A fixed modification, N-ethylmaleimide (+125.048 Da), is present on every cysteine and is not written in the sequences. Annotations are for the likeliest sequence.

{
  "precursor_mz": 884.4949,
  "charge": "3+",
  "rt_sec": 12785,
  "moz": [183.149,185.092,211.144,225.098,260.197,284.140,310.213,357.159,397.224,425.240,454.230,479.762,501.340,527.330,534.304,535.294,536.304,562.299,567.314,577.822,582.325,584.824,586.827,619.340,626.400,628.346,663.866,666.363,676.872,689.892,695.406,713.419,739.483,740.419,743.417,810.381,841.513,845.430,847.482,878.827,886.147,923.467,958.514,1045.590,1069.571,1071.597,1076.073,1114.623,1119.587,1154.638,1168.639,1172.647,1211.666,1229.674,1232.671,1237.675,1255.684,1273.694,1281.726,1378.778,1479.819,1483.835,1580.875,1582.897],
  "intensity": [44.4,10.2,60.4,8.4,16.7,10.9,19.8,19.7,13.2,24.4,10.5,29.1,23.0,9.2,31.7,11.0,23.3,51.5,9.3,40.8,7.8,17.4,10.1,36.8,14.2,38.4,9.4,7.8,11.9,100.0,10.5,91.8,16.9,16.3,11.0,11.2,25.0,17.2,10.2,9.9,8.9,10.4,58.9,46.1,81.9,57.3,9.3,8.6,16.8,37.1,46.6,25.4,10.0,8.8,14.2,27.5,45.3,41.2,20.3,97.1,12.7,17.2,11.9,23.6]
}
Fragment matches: a(2)+ 183.15 | b(2)+ 211.14 | y(2)+ 260.20 | int(PW) 284.14 | b(3)+ 310.21 | int(CK) 357.16 | int(PWL) 397.22 | b(4)+ 425.24 | int(PDQL) 454.23 | b(8)++ 479.76 | y(4)+ 501.34 | a(5)+ 534.30 | y(8)++ 535.29 | b(9)++ 536.30 | b(5)+ 562.30 | int(PDQLI) 567.31 | b(10)-H2O++ 577.82 | y(9)++ 584.82 | b(10)++ 586.83 | b(11)-H2O++ 628.35 | int(PLVCK) 666.36 | b(12)-H2O++ 676.87 | y(11)++ 689.89 | y(6)-H2O+ 695.41 | y(6)+ 713.42 | y(12)++ 740.42 | y(7)+ 841.51 | b(7)+ 845.43 | y(14)++ 847.48 | b(8)+ 958.51 | y(17)++ 1045.59 | y(8)+ 1069.57 | b(9)+ 1071.60 | b(18)++ 1076.07 | b(10)-H2O+ 1154.64 | y(9)+ 1168.64 | b(10)+ 1172.65 | b(11)-H2O+ 1255.68 | b(11)+ 1273.69 | y(10)+ 1281.73 | y(11)+ 1378.78 | y(12)+ 1479.82 | b(13)+ 1483.84 | y(13)+ 1580.88 | b(14)+ 1582.90
Likeliest peptide: [Delta:H(2)C(2)]-LAVDHPWLLTTPLVCKPDQLIK
ID confidence: weak

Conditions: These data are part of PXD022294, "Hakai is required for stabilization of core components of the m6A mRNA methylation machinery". The sample under study is from Drosophila melanogaster. Sample conditions: strain: S2R+; material: cells; genotype: control knockdown (lacZ dsRNA). Proteins were digested with trypsin. Acquisition details: instrument Q Exactive Plus, fragmentation HCD.